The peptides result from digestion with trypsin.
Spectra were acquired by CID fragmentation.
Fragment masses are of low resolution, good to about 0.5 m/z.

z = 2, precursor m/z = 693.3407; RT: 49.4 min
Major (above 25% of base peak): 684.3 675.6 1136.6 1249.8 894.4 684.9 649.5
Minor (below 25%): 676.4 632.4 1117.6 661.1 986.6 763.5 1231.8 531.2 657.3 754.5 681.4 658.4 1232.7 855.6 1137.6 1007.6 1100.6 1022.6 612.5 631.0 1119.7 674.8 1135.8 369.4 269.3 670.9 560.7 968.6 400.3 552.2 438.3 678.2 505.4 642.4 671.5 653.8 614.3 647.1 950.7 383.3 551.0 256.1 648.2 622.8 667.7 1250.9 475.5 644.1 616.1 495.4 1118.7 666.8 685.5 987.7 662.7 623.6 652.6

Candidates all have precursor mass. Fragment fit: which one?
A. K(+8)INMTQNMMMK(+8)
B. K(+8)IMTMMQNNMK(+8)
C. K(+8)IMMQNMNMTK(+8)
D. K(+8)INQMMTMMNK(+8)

Pick D, K(+8)INQMMTMMNK(+8).

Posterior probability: 0.99
Peak assignments:
269.3	y2
400.3	y3
632.4	y5
763.5	y6
894.4	y7
1022.6	y8
1136.6	y9
1249.8	y10
754.5	b6
855.6	b7
986.6	b8
1117.6	b9
1231.8	b10
383.3	y3-17
475.5	b4-17
968.6	b8-18
1100.6	b9-17
684.3	precursor-18(2+)
987.7	b8 M+1
1137.6	y9 M+1
1232.7	b10 M+1
1250.9	y10 M+1